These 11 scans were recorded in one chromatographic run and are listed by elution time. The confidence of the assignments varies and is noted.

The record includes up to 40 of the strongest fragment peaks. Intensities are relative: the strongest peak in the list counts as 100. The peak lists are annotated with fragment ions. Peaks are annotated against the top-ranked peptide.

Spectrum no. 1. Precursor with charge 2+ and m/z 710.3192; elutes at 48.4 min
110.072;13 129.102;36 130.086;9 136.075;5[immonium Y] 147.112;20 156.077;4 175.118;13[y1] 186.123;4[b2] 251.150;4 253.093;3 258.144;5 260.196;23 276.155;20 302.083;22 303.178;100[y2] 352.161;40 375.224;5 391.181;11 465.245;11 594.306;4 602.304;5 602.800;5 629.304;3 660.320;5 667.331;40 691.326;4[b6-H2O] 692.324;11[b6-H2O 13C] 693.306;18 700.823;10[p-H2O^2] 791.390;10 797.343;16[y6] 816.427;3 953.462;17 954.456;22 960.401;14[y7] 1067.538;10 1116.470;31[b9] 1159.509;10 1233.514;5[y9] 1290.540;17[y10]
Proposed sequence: KGSWYSYEDQR isolated at M+1 [0.99]

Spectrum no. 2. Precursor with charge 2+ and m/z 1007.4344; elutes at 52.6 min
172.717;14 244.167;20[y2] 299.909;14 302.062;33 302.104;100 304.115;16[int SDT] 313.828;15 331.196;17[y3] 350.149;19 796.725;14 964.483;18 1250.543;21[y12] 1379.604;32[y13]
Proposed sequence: ASDTSTAESGSEVEEMASPK isolated at M+1 [0.60]

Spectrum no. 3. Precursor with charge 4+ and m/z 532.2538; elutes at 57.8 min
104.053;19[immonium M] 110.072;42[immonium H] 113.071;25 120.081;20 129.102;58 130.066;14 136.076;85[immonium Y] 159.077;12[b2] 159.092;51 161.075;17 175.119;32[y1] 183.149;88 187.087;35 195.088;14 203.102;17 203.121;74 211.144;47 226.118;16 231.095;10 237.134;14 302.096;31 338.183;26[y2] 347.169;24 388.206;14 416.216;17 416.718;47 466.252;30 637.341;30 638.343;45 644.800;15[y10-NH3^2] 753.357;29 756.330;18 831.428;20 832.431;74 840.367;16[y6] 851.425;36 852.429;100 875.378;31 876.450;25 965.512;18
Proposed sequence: ASVHYYVQSHIQMNEYR isolated at M+1 [0.55]

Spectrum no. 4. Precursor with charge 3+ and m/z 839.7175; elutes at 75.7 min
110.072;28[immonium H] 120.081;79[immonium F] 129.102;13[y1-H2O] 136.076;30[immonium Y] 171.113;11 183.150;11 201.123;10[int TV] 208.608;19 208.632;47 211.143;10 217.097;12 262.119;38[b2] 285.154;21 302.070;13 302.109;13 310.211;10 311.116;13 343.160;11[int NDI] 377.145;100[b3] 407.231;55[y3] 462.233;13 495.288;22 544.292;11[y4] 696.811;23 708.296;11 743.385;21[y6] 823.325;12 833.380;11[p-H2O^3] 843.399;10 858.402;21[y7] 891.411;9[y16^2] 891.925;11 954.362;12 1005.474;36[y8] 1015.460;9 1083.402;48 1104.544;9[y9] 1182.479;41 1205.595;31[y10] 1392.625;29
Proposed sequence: FNDINMANGNGYTVFDAQHPYK isolated at M+1 [0.85]

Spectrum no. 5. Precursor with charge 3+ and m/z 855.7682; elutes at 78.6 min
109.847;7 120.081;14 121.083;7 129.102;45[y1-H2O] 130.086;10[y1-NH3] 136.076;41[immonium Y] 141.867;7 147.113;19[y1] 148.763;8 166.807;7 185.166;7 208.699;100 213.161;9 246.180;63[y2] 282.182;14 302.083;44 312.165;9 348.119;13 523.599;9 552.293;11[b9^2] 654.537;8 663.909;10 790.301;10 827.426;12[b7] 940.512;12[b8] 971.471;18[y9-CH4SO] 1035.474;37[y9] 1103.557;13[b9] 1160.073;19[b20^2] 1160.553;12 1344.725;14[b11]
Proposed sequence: GREEILELYLQGKPM(ox)SEDVDVK isolated at M+1 [0.90]

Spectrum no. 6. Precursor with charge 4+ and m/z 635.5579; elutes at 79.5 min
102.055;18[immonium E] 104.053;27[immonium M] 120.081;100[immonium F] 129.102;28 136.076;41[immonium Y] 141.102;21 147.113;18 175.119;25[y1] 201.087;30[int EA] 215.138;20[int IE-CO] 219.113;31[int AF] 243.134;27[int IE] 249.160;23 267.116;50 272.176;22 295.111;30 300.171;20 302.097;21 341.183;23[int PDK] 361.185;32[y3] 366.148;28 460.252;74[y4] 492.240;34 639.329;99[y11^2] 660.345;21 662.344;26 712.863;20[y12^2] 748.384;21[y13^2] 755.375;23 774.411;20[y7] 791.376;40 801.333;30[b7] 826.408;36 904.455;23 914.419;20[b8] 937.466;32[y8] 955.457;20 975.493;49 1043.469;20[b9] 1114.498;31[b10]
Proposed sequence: MANAHEFIEAFPDKYNTVVGER isolated at M+1 [0.90]

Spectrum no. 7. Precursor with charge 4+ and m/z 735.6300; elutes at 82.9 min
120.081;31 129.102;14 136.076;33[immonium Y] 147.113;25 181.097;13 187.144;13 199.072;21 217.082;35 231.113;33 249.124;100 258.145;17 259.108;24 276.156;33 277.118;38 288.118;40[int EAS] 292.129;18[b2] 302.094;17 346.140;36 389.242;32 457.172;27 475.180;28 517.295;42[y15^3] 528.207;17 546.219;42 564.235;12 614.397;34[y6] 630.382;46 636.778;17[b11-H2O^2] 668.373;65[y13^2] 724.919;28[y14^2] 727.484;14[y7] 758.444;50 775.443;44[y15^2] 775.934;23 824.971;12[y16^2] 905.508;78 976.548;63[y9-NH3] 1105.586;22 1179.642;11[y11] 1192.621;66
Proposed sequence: YQN(deam)HKEEASTTVTIGVADEHIGLVLGR isolated at M+1 [0.55] or YQNHKEEASTTVTIGVADEHIGLVLGR isolated at M+2 [0.35]
The extra dalton could be deamidation or an isotope peak.

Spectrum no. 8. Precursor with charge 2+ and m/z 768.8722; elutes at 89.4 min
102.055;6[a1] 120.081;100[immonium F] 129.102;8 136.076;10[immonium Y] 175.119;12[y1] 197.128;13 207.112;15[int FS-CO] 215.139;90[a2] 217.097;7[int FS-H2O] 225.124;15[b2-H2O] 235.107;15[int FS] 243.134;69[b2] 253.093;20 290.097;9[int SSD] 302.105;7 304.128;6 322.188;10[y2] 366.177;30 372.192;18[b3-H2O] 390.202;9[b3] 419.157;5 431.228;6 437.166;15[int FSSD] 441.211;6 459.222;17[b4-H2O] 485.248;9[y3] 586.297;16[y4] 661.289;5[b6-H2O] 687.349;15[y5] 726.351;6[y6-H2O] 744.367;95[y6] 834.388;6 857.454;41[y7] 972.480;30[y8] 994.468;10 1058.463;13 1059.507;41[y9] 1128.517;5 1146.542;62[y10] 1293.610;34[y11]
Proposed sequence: ELFSSDIGTTYFR isolated at M+1 [0.99]

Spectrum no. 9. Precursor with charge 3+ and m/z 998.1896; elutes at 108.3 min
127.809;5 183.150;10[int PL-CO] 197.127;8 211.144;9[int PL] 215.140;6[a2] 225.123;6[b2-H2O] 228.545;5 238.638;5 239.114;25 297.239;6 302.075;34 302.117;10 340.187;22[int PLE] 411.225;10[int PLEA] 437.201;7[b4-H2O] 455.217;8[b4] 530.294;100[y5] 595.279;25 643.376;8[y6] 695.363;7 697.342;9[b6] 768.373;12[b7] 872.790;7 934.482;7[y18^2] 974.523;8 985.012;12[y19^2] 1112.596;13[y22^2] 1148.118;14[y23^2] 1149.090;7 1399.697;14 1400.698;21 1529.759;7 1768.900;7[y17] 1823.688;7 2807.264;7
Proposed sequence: ELDPLEAGVVTVGYIEGGHAQNVIPQSAK isolated at M+1 [0.90]

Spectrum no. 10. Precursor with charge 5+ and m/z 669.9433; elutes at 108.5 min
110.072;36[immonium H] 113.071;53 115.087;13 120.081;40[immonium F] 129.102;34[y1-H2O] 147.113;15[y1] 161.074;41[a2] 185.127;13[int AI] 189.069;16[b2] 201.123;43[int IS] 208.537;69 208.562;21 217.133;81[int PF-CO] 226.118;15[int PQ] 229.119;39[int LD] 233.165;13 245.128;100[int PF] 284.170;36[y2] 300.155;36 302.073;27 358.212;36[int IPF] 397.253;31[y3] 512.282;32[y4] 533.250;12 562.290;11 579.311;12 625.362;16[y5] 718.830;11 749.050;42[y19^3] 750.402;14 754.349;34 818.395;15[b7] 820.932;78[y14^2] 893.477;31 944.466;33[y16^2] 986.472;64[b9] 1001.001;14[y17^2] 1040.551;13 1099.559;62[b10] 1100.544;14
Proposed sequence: GMEFKPQPAIPFISC(cam)PPEHIEEALLDIHK isolated at M+2 [0.90]

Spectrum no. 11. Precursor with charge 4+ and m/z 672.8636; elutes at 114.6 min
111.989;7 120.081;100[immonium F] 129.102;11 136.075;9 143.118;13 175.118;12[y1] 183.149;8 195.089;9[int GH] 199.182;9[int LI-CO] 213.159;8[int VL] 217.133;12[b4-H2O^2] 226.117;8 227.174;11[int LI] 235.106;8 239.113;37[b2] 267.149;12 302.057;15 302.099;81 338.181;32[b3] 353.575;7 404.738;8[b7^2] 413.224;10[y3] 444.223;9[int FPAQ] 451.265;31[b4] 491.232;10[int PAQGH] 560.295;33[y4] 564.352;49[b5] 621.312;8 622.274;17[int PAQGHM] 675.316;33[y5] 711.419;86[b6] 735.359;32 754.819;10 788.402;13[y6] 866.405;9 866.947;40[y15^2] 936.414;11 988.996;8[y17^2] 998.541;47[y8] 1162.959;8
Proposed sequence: THVLIFPFPAQGHMIPLLDFTHR isolated at M+1 [0.99]

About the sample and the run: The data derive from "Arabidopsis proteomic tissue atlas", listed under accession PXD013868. The sample under study is from Arabidopsis thaliana. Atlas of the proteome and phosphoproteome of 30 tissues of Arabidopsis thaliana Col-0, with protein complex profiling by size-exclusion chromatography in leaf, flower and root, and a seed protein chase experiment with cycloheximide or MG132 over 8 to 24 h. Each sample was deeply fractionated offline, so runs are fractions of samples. Sample conditions: strain: Columbia-0; genotype: wild type. Protease: trypsin. Tandem mass spectra were obtained on Q Exactive HF by means of HCD fragmentation.